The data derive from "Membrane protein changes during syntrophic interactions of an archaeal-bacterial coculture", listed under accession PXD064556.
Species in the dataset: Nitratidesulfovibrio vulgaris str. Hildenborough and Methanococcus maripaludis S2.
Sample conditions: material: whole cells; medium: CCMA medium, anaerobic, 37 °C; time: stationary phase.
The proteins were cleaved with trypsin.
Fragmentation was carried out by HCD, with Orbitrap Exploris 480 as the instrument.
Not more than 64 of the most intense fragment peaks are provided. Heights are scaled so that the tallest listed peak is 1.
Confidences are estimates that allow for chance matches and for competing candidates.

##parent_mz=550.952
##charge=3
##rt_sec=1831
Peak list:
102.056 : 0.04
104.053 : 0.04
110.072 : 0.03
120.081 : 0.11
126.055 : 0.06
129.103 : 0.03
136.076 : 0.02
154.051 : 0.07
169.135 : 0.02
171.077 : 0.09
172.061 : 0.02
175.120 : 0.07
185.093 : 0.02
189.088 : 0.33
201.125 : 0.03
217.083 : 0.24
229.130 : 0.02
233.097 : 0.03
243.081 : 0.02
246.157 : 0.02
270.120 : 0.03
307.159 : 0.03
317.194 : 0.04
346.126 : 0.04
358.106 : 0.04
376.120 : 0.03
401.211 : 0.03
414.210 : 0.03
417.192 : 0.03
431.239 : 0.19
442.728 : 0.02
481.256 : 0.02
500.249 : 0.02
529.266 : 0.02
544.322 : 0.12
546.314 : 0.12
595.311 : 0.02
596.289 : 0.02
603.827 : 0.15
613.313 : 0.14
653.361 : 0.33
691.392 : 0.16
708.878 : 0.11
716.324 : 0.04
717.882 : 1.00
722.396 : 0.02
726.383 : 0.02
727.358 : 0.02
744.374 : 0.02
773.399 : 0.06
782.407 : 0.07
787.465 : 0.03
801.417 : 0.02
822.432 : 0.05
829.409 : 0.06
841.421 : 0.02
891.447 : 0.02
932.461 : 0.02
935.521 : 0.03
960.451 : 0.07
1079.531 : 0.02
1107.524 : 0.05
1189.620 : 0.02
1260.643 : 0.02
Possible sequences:
- SEEVDRLMFLNAAR - very high
Matched intensity: 79%; Backbone bonds with an ion: 13 of 13; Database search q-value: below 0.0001; Protein's organism: Nitratidesulfovibrio vulgaris; Neutral mass: 1649.834 Da
Annotated peaks: 175.120 y1; 246.157 y2; 317.194 y3; 431.239 y4; 544.322 y5; 691.392 y6; 822.432 y7; 935.521 y8; 546.314 y9 2+; 603.827 y10 2+; 653.361 y11 2+; 717.882 y12 2+; 782.407 y13 2+; 217.083 b2; 346.126 b3; 716.324 b6; 829.409 b7; 960.451 b8; 1107.524 b9; 229.130 y2-NH3; 414.210 y4-NH3; 1189.620 y10-NH3; 595.311 y10-NH3 2+; 708.878 y12-H2O 2+; 773.399 y13-H2O 2+; 189.088 a2; 801.417 a7; 932.461 a8; 1079.531 a9; 500.249 internal-EVDR; 102.056 imm. E; 104.053 imm. M; 120.081 imm. F